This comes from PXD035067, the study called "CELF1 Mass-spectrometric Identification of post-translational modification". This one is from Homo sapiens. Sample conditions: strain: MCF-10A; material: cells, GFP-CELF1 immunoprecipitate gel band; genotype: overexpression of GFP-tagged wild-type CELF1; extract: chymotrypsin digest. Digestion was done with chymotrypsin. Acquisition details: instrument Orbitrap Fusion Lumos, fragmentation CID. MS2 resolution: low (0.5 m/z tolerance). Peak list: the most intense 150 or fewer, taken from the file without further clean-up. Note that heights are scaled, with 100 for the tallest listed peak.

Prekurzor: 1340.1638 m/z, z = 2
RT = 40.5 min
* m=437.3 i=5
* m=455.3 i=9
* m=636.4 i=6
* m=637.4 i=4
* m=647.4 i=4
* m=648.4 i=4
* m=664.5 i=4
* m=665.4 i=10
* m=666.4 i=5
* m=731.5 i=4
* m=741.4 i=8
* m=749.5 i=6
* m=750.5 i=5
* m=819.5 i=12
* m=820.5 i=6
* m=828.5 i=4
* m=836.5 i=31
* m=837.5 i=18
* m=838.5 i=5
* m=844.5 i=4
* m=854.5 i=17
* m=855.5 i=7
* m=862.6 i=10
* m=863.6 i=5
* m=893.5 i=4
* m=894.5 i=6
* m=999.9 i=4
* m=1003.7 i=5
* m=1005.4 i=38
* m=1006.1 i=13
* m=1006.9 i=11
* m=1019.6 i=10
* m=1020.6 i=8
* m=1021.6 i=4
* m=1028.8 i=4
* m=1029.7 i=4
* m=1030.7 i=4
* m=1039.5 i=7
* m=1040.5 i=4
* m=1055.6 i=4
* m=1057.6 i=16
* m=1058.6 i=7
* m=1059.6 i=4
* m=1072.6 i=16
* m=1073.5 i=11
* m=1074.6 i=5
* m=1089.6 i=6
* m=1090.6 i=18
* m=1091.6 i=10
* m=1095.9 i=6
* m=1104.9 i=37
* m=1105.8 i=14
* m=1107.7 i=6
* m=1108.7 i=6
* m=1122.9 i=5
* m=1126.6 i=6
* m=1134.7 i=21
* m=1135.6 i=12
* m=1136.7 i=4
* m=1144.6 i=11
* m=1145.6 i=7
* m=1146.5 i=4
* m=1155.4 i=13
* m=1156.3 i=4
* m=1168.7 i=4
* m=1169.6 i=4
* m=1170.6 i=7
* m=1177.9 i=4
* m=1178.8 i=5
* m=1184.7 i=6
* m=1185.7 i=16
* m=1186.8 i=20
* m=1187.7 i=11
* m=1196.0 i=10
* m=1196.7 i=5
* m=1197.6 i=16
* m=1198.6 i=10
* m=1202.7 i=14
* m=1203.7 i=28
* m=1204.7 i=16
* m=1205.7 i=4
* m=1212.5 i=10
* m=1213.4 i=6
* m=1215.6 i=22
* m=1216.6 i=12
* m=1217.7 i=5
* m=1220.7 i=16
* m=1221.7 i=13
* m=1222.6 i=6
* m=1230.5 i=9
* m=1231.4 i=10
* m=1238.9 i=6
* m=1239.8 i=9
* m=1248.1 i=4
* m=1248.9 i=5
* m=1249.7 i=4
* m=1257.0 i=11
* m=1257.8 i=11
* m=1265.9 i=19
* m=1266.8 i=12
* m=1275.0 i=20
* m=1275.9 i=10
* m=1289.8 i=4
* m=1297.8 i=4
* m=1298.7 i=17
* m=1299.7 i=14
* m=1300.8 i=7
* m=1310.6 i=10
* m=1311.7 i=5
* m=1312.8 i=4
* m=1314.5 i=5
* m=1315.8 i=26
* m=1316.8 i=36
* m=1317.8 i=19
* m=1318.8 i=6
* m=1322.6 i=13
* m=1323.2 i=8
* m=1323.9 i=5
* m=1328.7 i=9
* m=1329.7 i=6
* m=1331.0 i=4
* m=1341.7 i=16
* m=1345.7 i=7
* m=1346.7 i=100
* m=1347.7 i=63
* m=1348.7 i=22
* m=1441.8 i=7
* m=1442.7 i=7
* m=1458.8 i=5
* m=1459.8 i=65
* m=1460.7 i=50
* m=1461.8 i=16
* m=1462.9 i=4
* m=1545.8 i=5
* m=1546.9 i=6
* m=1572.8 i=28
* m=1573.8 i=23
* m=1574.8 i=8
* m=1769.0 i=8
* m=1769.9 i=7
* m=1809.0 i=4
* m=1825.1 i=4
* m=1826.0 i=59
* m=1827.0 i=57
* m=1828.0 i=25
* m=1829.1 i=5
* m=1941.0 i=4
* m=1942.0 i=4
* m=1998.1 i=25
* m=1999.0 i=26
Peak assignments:
1019.6 → y9
1134.7 → y10
1346.7 → y12
1459.8 → y13
1572.8 → y14
1769.0 → y16
1826.0 → y17
1941.0 → y18
1998.1 → y19
1104.9 → y21++
1155.4 → y22++
854.5 → b8
1107.7 → b11
1220.7 → b12
1545.8 → b15
1328.7 → y12-H2O
1441.8 → y13-H2O
1809.0 → y17-NH3
455.3 → b4-NH3
664.5 → b6-H2O
665.4 → b6-NH3
893.5 → b9-H2O
894.5 → b9-NH3
1089.6 → b11-H2O
1090.6 → b11-NH3
1202.7 → b12-H2O
1203.7 → b12-NH3
1315.8 → b13-H2O
1316.8 → b13-NH3
836.5 → y15++ or b8-H2O
666.4 → b6-NH3 iso1
855.5 → b8 iso1
1020.6 → y9 iso1
1091.6 → b11-NH3 iso1
1135.6 → y10 iso1
1204.7 → b12-NH3 iso1
1221.7 → b12 iso1
1317.8 → b13-NH3 iso1
1347.7 → y12 iso1
1460.7 → y13 iso1
1546.9 → b15 iso1
1573.8 → y14 iso1
1827.0 → y17 iso1
1942.0 → y18 iso1
1999.0 → y19 iso1
Suggested sequence: QQNTPIGDGPVLLPDN[+0.9840]HYLSTQSAL
Est. probability: 60%
Competing matches: QQNTPIGDGPVLLPDNHYLSTQ[+0.9840]SAL - 25%
The peaks do not settle the modification site.
Taxon: Aequorea victoria